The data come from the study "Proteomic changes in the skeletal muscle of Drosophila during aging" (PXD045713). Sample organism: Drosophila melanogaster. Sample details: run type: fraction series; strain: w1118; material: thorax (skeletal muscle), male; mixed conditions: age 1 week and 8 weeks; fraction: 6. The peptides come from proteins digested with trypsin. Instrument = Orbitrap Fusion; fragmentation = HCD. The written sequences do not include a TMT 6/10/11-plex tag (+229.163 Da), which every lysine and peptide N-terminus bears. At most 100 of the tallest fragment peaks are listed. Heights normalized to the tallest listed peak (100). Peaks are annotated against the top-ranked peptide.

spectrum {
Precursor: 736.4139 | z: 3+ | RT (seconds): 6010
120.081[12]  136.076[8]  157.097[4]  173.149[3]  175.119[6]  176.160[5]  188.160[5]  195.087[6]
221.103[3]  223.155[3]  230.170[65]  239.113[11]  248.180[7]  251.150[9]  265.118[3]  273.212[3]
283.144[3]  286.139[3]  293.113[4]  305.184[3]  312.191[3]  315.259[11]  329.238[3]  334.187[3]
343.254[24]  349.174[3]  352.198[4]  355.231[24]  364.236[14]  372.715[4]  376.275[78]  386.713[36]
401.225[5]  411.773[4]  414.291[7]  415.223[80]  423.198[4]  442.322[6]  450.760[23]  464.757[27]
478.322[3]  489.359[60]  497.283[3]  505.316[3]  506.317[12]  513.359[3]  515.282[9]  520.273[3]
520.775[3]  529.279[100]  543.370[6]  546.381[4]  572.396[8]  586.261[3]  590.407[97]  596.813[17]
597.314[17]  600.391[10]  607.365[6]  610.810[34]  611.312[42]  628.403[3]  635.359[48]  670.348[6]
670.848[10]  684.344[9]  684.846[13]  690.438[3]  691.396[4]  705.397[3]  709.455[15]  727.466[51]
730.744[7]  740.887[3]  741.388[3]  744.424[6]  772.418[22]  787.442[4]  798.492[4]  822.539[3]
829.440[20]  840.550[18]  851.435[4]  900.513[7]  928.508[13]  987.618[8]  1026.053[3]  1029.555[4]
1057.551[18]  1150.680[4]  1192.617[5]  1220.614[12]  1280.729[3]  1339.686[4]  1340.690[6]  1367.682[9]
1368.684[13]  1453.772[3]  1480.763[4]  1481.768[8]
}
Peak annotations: 120.081 imm. F; 136.076 imm. Y; 157.097 int(GV); 195.087 int(HG); 221.103 int(HT-H2O); 223.155 int(LH-CO); 230.170 whole tag; 239.113 int(HT); 251.150 int(LH); 265.118 int(YE-CO); 286.139 int(GVE); 293.113 int(YE); 315.259 a1; 334.187 int(LHT-H2O); 343.254 b1; 352.198 int(LHT); 355.231 y4-H2O++; 364.236 y4++; 376.275 y1; 386.713 b4++; 411.773 y5-H2O++; 415.223 b5++; 423.198 int(EHGV); 464.757 b6++; 478.322 a2; 489.359 y2; 506.317 b2; 520.273 b7-H2O++; 520.775 b7-H2O++ M+1; 529.279 b7++; 572.396 y3-H2O; 590.407 y3; 607.365 a3; 610.810 b8++; 611.312 b8++ M+1; 635.359 b3; 684.344 b9++; 684.846 b9++ M+1; 709.455 y4-H2O; 727.466 y4; 730.744 p-NH3+++; 740.887 b10++; 741.388 b10++ M+1; 744.424 a4; 772.418 b4; 822.539 y5-H2O; 829.440 b5; 840.550 y5; 900.513 a6; 928.508 b6; 987.618 y6; 1029.555 a7; 1057.551 b7; 1150.680 y7; 1192.617 a8; 1220.614 b8; 1339.686 a9; 1340.690 a9 M+1; 1367.682 b9; 1368.684 b9 M+1; 1480.763 b10
Top candidate: LYEHGVEYFLHTIK - 0.99
Bonds covered: 13 of 13; From protein: vesicle-fusing ATPase (Vps4, Q9Y162); Position in protein: 32-45; Species: Drosophila melanogaster; Order not fixed by the main ion series: none